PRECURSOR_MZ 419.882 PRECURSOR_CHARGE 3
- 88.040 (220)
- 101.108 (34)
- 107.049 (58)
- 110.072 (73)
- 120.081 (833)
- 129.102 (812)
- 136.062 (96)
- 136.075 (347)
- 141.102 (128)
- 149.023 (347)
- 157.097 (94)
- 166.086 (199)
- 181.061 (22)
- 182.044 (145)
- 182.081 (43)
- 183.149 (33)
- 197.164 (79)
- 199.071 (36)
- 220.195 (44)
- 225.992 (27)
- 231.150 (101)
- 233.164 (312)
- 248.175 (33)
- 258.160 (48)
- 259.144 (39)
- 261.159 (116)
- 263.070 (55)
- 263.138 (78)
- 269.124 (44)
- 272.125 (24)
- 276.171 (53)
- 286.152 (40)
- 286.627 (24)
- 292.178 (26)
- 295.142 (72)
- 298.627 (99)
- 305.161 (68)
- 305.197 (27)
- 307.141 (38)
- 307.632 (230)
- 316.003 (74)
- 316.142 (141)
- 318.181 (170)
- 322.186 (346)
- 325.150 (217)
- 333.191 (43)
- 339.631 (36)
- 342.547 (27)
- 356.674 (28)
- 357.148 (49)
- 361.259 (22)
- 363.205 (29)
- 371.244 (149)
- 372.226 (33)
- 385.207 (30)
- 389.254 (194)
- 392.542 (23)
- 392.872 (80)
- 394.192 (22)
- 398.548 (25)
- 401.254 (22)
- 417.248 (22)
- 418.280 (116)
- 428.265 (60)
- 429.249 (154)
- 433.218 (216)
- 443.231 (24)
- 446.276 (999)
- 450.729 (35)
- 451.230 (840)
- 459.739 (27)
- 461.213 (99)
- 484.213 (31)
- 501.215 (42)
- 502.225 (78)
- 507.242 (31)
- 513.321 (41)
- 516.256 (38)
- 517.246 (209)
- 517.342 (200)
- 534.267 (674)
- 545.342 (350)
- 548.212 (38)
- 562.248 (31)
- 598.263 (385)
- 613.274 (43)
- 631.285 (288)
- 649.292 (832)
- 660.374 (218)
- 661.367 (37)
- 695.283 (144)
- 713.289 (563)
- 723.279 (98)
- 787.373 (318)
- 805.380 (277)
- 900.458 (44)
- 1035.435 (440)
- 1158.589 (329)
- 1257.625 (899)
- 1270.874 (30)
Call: KFLGVDM[+15.9949]ERF
P(correct): 99%
PTMs: oxidation on M7
Chemical formula: C57H88N14O16S
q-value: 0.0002
Peak identities: 446.28 (b4), 1257.63 (prec), 451.23 (y3), 120.08 (imm(F)), 649.29 (y5-64), 534.27 (y4-64), 713.29 (y5), 598.26 (y4), 545.34 (b5), 322.19 (y2), 805.38 (y7-64), 88.04 (imm(D)), 660.37 (b6), 325.15 (y5-64^2), 433.22 (y3-18), 166.09 (y1), 389.25 (b3), 318.18 (internal-FLG), 429.25 (b4-17), 371.24 (b3-18), 695.28 (y5-18), 418.28 (a4), 305.16 (y2-17), 428.27 (b4-18), 276.17 (b2), 357.15 (y5^2), 258.16 (b2-18), 259.14 (b2-17), 548.21 (internal-DM[+15.9949]ER), 101.11 (a1), 248.18 (a2), 372.23 (b3-17), 385.21 (internal-LGVD), 398.55 (prec-64^3), 272.13 (internal-GVD), 417.25 (internal-FLGV), 361.26 (a3)

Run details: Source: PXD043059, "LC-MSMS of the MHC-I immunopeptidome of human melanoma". Sample from Homo sapiens. Experimental condition: extract: MHC class I immunoprecipitated peptides. Digestion enzyme: none used. Recorded on orbitrap.